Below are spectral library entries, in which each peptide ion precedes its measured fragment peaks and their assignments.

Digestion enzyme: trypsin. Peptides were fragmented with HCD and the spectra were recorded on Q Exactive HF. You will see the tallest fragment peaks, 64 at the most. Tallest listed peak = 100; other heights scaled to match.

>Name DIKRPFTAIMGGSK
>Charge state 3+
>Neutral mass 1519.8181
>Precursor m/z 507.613
[120.081, 82] imm F
[127.087, 10]
[129.102, 85] y1-H2O
[130.086, 27] y1-NH3
[136.076, 36]
[141.102, 9]
[143.118, 14]
[147.113, 38] y1
[156.102, 6]
[157.133, 11]
[158.093, 9]
[159.092, 6]
[171.113, 6]
[173.129, 28]
[175.090, 12]
[175.119, 64]
[183.113, 10]
[185.165, 11]
[186.124, 15]
[187.144, 68]
[197.129, 8]
[199.181, 13]
[200.139, 9]
[201.123, 100] a2
[215.139, 30]
[216.137, 7] y2-H2O
[217.136, 9]
[228.135, 6]
[229.118, 10] b2
[234.146, 14] y2
[237.124, 25]
[242.151, 9]
[243.133, 9]
[244.165, 12]
[259.092, 11]
[261.159, 7]
[265.118, 10]
[291.167, 8] y3
[306.160, 9]
[334.156, 8]
[344.171, 9]
[348.189, 29] y4
[443.238, 8]
[473.228, 8]
[479.229, 40] y5
[489.261, 6]
[491.242, 12]
[592.313, 16] y6
[636.326, 21]
[646.862, 13] y12++
[660.370, 8]
[663.351, 13] y7
[701.409, 8]
[749.395, 14]
[754.341, 6]
[765.391, 25]
[773.457, 11]
[789.414, 7]
[813.472, 9]
[814.495, 14]
[901.545, 6]
[929.521, 12] b8
[950.505, 19]
[1008.519, 6] y10
Confidence in the match: 0.99

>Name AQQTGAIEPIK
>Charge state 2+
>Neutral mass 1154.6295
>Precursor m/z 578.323
[120.081, 18]
[129.066, 7] int. GA
[129.102, 35] y1-H2O
[130.086, 20] y1-NH3
[136.076, 10]
[140.071, 4]
[147.113, 50] y1
[155.081, 9]
[157.133, 3] int. AI-CO
[166.050, 23]
[172.108, 12] a2
[183.076, 75] b2-NH3
[183.149, 21] int. PI-CO
[184.107, 3]
[185.092, 8]
[185.128, 3] int. AI
[187.144, 3]
[195.077, 3]
[200.103, 100] b2
[202.119, 4] int. QT-CO
[204.135, 3]
[211.144, 14] int. PI
[212.103, 9] int. QT-H2O
[213.087, 7]
[217.129, 6]
[230.114, 17] int. QT
[239.114, 5]
[240.097, 8]
[242.150, 3] int. GAI
[243.134, 6] int. IE
[257.126, 5] int. QQ
[260.197, 7] y2
[311.135, 7] b3-NH3
[313.150, 6]
[323.132, 4]
[328.162, 11] b3
[339.241, 4] y3-H2O
[340.164, 2] int. QQT-H2O
[341.145, 14]
[343.198, 4] int. TGAI
[357.250, 98] y3
[358.173, 6] int. QQT
[398.164, 4]
[426.235, 5]
[429.210, 3] b4
[451.195, 3]
[454.231, 7]
[468.284, 21] y4-H2O
[469.204, 5] b5-NH3
[472.240, 4]
[486.293, 21] y4
[582.290, 9]
[583.281, 4]
[599.377, 14] y5
[600.297, 3]
[670.415, 8] y6
[727.435, 36] y7
[810.463, 2]
[828.482, 38] y8
[921.501, 5]
[938.537, 8] y9-H2O
[939.518, 23] y9-NH3
[956.540, 30] y9
[1067.575, 7] y10-NH3
Confidence in the match: 0.99

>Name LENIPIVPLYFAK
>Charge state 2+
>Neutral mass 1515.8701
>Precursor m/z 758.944
[120.081, 23] imm F
[129.102, 13] y1-H2O
[130.086, 5] y1-NH3
[136.076, 20] imm Y
[141.102, 4]
[147.113, 10] y1
[155.118, 3]
[157.134, 12]
[159.092, 6]
[175.119, 11]
[183.114, 11]
[183.149, 24] int. IP-CO
[185.129, 13]
[185.164, 9] int. IV-CO
[197.129, 5] int. VP
[199.180, 4]
[200.139, 45] y2-H2O
[201.122, 6] y2-NH3
[211.144, 35] int. IP
[213.160, 8] int. IV
[215.139, 29] a2
[217.134, 8]
[218.152, 5] y2
[226.082, 7] int. EN-H2O
[227.175, 4]
[228.135, 8] int. NI
[229.118, 4]
[243.134, 79] b2
[244.093, 14] int. EN
[245.075, 7]
[245.127, 5]
[278.114, 4]
[300.156, 5]
[310.213, 13] int. PIV
[329.183, 6] a3
[339.162, 4]
[344.145, 5]
[357.177, 100] b3
[365.220, 8] y3
[374.208, 17] int. PLY
[401.211, 5]
[425.238, 6]
[429.192, 4]
[442.267, 14] a4
[470.260, 6] b4
[488.250, 5]
[493.281, 6]
[520.351, 4] int. PIVPL
[521.274, 9] int. PLYF
[528.278, 12] y4
[564.323, 4]
[592.317, 8] int. PLYFA
[601.338, 4]
[683.415, 8] int. PIVPLY
[738.419, 56] y6
[829.421, 8]
[830.464, 6]
[837.486, 12] y7
[875.389, 4]
[878.482, 11]
[928.478, 6]
[991.556, 4]
[1044.563, 4]
[1047.623, 46] y9
Confidence in the match: 0.99

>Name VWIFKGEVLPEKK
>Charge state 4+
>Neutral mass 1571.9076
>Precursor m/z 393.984
[120.081, 56] imm F
[127.087, 40]
[129.102, 100] y1-H2O
[130.066, 14]
[130.086, 26] y1-NH3
[132.081, 20]
[136.076, 16]
[141.102, 5]
[143.118, 7]
[147.113, 39] y1
[157.134, 4]
[159.092, 37] imm W
[169.133, 8]
[170.060, 19]
[173.128, 7]
[175.119, 10]
[177.102, 5]
[185.165, 4]
[187.088, 15]
[196.145, 27]
[197.129, 6]
[199.108, 5]
[200.140, 11]
[201.122, 5]
[217.137, 7]
[224.139, 9]
[227.103, 12]
[228.135, 3]
[233.165, 6]
[240.134, 8]
[255.149, 7]
[257.197, 4] y2-H2O
[258.160, 15] a2
[260.197, 9]
[272.176, 17]
[275.209, 20] y2
[276.171, 8]
[286.156, 12] b2
[323.209, 3]
[355.198, 11] int. PEK
[373.209, 4]
[376.214, 3]
[380.230, 9]
[386.240, 7] y3-H2O
[404.250, 4] y3
[414.235, 5] int. KGEV
[464.288, 8]
[465.285, 3]
[494.273, 6]
[499.305, 10]
[501.304, 43] y4
[527.299, 18]
[531.304, 5]
[541.379, 4]
[561.304, 4]
[563.357, 8]
[575.320, 6]
[614.392, 6] y5
[615.419, 4]
[640.383, 3]
[674.387, 11]
[744.372, 6]
[860.469, 4] b7
[899.520, 10] y8
Confidence in the match: 0.99